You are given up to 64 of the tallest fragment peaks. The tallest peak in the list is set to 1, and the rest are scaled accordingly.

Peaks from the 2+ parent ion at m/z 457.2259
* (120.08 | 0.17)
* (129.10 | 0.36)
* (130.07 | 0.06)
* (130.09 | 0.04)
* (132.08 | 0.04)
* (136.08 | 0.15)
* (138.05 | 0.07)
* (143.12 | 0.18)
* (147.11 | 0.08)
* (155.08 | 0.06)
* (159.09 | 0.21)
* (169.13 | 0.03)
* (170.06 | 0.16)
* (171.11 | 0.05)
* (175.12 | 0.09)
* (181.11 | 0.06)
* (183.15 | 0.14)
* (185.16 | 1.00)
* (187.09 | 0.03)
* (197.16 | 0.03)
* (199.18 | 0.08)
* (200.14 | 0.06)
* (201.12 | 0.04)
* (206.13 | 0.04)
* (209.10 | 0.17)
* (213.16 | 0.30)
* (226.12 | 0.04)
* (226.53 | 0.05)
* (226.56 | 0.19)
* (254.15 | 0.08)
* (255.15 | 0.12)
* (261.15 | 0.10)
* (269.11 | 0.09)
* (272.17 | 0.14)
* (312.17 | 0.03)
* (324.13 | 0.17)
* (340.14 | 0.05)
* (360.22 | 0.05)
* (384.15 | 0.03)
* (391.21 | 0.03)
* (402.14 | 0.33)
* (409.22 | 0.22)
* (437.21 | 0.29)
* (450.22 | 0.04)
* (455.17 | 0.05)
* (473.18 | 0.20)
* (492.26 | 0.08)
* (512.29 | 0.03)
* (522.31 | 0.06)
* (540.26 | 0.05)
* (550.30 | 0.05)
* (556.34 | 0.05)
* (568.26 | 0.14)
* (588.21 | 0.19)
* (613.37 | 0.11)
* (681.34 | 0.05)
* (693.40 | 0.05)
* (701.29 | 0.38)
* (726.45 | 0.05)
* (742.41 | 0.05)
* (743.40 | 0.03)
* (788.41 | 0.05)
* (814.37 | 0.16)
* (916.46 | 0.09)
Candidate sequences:
- VLLDAHMD | 99%
Monoisotopic mass: 912.4375 Da; Matched intensity: 41%; Bonds covered: 5 of 7; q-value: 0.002; Protein match: M42 family peptidase (CBS1_07220, A0AAE5XCM4); Protein positions: 56-63; Taxon: Fervidobacterium changbaicum; Specificity: one end was not made by the enzyme; Order not fixed by the main ion series: H6-D8
Ion assignments: 402.14 (y3 +HMD), 473.18 (y4 +A), 588.21 (y5 +D), 701.29 (y6 +L), 814.37 (y7 +L), 213.16 (b2 +VL), 455.17 (y4-H2O), 185.16 (a2), 324.13 (DAH internal), 340.14 (AHM internal), 437.21 (LDAH internal)

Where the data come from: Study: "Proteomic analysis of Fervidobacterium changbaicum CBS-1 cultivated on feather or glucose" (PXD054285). The sample was taken from Fervidobacterium changbaicum. The sample: strain: CBS-1; genome: CP026721. Enzyme used for proteolysis: trypsin. MS used: Orbitrap Exploris 480.